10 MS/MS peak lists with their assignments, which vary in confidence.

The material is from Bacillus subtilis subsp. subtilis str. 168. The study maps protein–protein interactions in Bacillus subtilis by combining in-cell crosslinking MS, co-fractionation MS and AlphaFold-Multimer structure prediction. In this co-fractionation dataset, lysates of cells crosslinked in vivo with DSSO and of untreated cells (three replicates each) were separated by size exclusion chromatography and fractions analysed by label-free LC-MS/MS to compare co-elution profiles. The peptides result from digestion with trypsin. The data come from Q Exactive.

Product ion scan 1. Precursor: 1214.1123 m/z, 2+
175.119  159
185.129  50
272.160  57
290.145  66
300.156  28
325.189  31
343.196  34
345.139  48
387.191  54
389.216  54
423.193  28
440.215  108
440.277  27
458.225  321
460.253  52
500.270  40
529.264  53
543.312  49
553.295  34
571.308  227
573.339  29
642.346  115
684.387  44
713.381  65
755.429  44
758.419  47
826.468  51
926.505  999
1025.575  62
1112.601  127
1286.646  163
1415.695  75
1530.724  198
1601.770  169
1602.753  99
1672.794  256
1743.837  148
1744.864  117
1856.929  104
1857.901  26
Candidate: ALDSAIIAAADEC[+71.0371]SVPAGGALAVDR - 90%
Peak labels:
ion	m/z
y_1	175.119
b_2	185.129
a_3	272.160
y_2	290.145
b_3	300.156
internal VPAG	325.189
b_4	387.191
y_3	389.216
b_5-H2O	440.215
b_5	458.225
y_4	460.253
a_6	543.312
b_6-H2O	553.295
b_6	571.308
y_5	573.339
b_7	684.387
b_8	755.429
y_8	758.419
b_9	826.468
y_10	926.505
y_11	1025.575
y_12	1112.601
y_13	1286.646
y_14	1415.695
y_15	1530.724
y_16	1601.770
y_17	1672.794
y_18	1743.837
y_19	1856.929

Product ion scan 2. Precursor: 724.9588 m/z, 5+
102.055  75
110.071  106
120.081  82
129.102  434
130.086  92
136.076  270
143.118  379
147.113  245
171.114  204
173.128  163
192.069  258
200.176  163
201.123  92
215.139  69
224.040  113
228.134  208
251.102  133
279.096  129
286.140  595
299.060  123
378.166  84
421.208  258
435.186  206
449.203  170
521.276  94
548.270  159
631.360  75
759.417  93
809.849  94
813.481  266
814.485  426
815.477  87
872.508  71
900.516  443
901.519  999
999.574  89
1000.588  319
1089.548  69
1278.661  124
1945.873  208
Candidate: no peptide assigned

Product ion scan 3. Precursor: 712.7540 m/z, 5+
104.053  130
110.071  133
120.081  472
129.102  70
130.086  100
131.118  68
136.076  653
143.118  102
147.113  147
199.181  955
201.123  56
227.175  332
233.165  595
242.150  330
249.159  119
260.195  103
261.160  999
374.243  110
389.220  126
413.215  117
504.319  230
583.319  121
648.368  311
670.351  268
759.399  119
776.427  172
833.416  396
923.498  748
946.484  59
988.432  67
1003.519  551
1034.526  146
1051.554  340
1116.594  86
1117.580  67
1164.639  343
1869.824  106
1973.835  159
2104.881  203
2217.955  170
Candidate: LLYGDDVHVFFAEPTHSPC[+71.0371]MLLGLYSGLHEK - 90%
Peak labels:
ion	m/z
imm. M	104.053
imm. H	110.071
imm. F	120.081
y_1-H2O	129.102
y_1-NH3	130.086
imm. Y	136.076
y_1	147.113
a_2	199.181
b_2	227.175
y_3	413.215
y_5	583.319
y_6	670.351
y_7	833.416
y_9	1003.519
y_10	1116.594

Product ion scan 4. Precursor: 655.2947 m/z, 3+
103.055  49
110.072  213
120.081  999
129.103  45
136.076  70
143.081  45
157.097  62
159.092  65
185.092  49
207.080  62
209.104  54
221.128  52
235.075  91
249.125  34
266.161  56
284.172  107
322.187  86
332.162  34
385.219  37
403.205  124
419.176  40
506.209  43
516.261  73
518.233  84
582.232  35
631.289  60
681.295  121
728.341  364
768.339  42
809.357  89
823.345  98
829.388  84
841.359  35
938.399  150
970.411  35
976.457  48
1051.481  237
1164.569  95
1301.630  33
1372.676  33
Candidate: SPFC[+71.0371]SFTFFTPDMTHK - 90%
Peak labels:
ion	m/z
imm. H	110.072
imm. F	120.081
y_1-H2O	129.103
a_2	157.097
b_2	185.092
internal FT-CO	221.128
internal FT	249.125
y_2-H2O	266.161
y_2	284.172
b_3	332.162
y_3	385.219
internal PFC[+71.0371]	419.176
b_4	506.209
y_4	516.261
internal PDMTH	582.232
y_5	631.289
y_6	728.341
b_7-H2O	823.345
y_7	829.388
b_7	841.359
b_8-H2O	970.411
y_8	976.457

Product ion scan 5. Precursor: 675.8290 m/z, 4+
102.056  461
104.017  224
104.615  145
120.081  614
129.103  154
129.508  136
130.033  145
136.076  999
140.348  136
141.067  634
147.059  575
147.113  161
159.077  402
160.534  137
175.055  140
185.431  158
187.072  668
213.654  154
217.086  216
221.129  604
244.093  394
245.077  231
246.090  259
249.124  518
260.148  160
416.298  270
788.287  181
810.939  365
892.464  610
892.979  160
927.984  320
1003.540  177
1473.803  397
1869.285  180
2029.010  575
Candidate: ADENEIC[+71.0371]AYFTADREVAVSELRK - 90%
Peak labels:
ion	m/z
imm. E	102.056
imm. F	120.081
y_1-H2O	129.103
imm. Y	136.076
y_1	147.113
a_2	159.077
b_2	187.072
internal FT-CO	221.129
internal EN	244.093
internal DE	245.077
internal C[+71.0371]A	246.090
internal FT	249.124
y_3	416.298
y_14(2+)	810.939
y_15(2+)	892.464
y_16(2+)	927.984
y_13	1473.803
y_17	2029.010

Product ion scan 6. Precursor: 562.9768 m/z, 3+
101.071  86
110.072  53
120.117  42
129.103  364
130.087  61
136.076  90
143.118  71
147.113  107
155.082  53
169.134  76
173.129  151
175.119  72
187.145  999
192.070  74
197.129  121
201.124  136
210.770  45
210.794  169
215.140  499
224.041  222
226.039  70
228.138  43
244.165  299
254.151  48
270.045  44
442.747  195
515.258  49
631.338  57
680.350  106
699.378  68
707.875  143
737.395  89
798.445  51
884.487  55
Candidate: TLLTESKEEAIDLPK - 90%
Modified residues: none | Molecular formula: C74H127N17O27 | Order not shown by the fragments: T1-L2, T4-L13
Peak labels:
ion	m/z
y_1-H2O	129.103
y_1-NH3	130.087
y_1	147.113
a_2	187.145
b_2-H2O	197.129
b_2	215.140
y_2	244.165
b_8-H2O(2+)	442.747
y_12(2+)	680.350
b_8-H2O	884.487

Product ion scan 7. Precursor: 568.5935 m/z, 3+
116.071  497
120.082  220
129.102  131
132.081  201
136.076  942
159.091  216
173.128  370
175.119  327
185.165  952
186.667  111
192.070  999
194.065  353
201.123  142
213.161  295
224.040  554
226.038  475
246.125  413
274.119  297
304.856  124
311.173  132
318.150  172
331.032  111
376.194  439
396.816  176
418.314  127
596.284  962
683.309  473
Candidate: DYYAAVSFSNAPENR - 60%
Peak labels:
ion	m/z
imm. F	120.082
imm. Y	136.076
y_1	175.119
y_11(2+)	596.284
b_6	683.309

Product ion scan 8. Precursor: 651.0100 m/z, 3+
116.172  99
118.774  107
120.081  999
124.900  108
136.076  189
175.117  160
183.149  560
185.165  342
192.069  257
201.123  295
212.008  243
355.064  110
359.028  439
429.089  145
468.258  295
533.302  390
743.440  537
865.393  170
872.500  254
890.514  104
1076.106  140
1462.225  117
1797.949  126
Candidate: EKLTDDYPVFPISAVTR - 90%
Modified residues: none | Molecular formula: C89H139N21O28 | Order not shown by the fragments: E1-Y7, P8-V9, P11-I12, S13-T16
Peak labels:
ion	m/z
imm. F	120.081
imm. Y	136.076
y_1	175.117
internal IS	201.123
y_5	533.302
y_7	743.440
b_7	865.393
y_8-H2O	872.500
y_8	890.514

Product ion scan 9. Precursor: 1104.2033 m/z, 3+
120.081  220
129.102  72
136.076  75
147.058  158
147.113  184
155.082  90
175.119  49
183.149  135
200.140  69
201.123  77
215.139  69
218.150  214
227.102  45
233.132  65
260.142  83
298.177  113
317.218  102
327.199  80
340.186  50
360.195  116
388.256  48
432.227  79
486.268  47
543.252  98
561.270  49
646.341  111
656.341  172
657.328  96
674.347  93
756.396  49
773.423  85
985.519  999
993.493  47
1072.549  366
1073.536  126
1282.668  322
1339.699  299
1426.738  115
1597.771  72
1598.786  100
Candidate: ELGFNLVGYGC[+71.0371]TTC[+71.0371]IGNSGPLSPEIEEAVAK - 90%
Peak labels:
ion	m/z
imm. F	120.081
y_1-H2O	129.102
imm. Y	136.076
y_1	147.113
internal GP	155.082
y_2-H2O	200.140
y_2-NH3	201.123
a_2	215.139
y_2	218.150
internal PE	227.102
internal PLS	298.177
y_3	317.218
internal PEI	340.186
y_4	388.256
internal LGFN	432.227
b_5-H2O	543.252
b_5	561.270
y_6	646.341
b_6-H2O	656.341
b_6-NH3	657.328
b_6	674.347
b_7-NH3	756.396
b_7	773.423
y_9	985.519
b_9	993.493
y_10	1072.549
y_12	1282.668
y_13	1339.699
y_14	1426.738

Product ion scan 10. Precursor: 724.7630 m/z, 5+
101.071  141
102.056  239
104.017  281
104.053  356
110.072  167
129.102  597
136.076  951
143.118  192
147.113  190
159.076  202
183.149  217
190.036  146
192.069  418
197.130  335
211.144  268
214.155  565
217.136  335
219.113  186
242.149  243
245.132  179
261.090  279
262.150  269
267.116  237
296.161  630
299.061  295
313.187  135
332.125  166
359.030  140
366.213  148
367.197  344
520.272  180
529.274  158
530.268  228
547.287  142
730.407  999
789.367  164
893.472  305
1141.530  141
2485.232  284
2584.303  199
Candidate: QLAAYMEASAVSGGHQVLKPADKQDMYPLSSAQK - 90%
Modified residues: none | Molecular formula: C157H251N43O51S2 | Order not shown by the fragments: Q1-L2, A4-Y5, M6-A10, S12-M26, P28-L29, S30-Q33
Peak labels:
ion	m/z
a_1	101.071
imm. E	102.056
imm. M	104.053
imm. H	110.072
y_1-H2O	129.102
imm. Y	136.076
y_1	147.113
internal AS	159.076
internal PL-CO	183.149
internal PL	211.144
a_2	214.155
b_2	242.149
internal ME	261.090
b_3-NH3	296.161
b_3	313.187
internal MEA	332.125
b_4-H2O	366.213
b_4-NH3	367.197
y_5	520.272
b_5-H2O	529.274
b_5	547.287
y_7	730.407
b_7-H2O	789.367
y_8	893.472
y_23	2485.232
y_24	2584.303